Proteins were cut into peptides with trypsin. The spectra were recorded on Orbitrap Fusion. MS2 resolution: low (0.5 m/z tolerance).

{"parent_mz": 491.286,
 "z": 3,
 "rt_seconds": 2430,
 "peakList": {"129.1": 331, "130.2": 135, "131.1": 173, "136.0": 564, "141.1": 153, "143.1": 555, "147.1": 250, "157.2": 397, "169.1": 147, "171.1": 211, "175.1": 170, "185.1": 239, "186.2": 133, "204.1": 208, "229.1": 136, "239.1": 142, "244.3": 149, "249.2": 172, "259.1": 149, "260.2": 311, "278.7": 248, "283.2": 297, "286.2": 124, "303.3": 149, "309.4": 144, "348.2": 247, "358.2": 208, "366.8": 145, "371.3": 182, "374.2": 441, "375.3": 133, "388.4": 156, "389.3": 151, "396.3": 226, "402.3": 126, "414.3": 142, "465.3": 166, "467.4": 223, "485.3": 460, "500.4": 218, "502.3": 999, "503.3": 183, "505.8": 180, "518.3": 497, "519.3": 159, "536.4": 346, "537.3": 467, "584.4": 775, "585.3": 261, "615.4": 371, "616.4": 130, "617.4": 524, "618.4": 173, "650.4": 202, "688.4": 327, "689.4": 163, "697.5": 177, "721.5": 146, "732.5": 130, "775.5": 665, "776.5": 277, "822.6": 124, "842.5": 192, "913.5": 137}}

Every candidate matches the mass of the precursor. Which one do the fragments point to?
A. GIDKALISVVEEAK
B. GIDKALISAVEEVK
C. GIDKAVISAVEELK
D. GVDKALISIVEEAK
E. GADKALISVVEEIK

C, GIDKAVISAVEELK. How many b and y ions does each candidate match? 5 for A, 6 for B, 16 for C, 8 for D and 12 for E.

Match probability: 99%
Matched peaks: 147.1 [y1] | 260.2 [y2] | 389.3 [y3] | 518.3 [y4] | 617.4 [y5] | 309.4 [y5++] | 688.4 [y6] | 775.5 [y7] | 388.4 [y7++] | 171.1 [b2] | 286.2 [b3] | 414.3 [b4] | 485.3 [b5] | 584.4 [b6] | 697.5 [b7] | 129.1 [y1-H2O] | 371.3 [y3-H2O] | 143.1 [a2] | 396.3 [b4-H2O or y11+++] | 519.3 [y4 13C] | 585.3 [b6 13C] | 618.4 [y5 13C] | 689.4 [y6 13C] | 776.5 [y7 13C]